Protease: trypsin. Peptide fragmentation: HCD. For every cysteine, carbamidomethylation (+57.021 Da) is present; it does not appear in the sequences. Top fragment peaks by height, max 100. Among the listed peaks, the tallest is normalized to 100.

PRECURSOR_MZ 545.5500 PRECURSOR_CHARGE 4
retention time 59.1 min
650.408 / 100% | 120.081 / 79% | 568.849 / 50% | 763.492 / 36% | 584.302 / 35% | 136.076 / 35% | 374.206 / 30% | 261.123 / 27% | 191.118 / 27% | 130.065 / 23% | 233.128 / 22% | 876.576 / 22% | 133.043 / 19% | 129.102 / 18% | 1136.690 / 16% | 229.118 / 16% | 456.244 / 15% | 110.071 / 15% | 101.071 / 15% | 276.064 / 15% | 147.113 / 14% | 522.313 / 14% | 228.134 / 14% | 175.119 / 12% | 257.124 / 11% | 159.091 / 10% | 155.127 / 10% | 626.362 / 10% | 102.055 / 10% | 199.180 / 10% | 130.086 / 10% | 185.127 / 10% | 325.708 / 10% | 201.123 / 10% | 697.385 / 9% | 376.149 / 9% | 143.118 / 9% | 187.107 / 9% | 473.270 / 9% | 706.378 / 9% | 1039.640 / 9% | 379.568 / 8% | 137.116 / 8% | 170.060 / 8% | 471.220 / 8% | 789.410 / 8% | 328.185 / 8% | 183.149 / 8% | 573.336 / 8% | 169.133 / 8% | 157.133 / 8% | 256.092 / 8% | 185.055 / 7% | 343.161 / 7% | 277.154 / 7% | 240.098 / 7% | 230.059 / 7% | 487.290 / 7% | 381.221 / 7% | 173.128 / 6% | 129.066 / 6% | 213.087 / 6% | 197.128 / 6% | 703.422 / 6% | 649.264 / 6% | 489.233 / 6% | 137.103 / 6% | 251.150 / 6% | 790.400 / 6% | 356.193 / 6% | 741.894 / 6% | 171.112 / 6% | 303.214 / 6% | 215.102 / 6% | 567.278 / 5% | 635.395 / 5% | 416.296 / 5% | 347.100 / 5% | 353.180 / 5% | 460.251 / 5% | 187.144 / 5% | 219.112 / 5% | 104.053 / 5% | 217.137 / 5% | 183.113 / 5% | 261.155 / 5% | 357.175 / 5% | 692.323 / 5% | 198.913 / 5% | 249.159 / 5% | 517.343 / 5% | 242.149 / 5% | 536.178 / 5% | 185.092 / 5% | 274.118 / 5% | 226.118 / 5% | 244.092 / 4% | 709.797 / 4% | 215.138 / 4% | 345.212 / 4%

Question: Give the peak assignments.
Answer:
* 147.113 = y1
* 303.214 = y2
* 416.296 = y3
* 650.408 = y5
* 325.708 = y5^2
* 763.492 = y6
* 876.576 = y7
* 1039.640 = y8
* 1136.690 = y9
* 568.849 = y9^2
* 379.568 = y9^3
* 626.362 = y10^2
* 706.378 = y11^2
* 741.894 = y12^2
* 229.118 = b2
* 328.185 = b3
* 456.244 = b4
* 584.302 = b5
* 697.385 = b6
* 129.102 = y1-H2O
* 130.086 = y1-NH3
* 567.278 = b5-NH3
* 201.123 = a2
* 343.161 = int(DVQ)
* 347.100 = int(ACD)
* 356.193 = int(VQQ)
* 374.206 = int(PYL)
* 376.149 = int(DPY)
* 471.220 = int(DVQQ)
* 487.290 = int(PYLL)
* 489.233 = int(DPYL)
* 536.178 = int(CDPY)
* 101.071 = imm Q
* 110.071 = imm H
* 133.043 = imm C(cam)
* 136.076 = imm Y

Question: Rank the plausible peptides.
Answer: IDVQQLACDPYLLPHIRK
Chance of being right: 90%

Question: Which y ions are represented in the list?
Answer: y1, y2, y3, y5, y6, y7, y8, y9, y10, y11 and y12.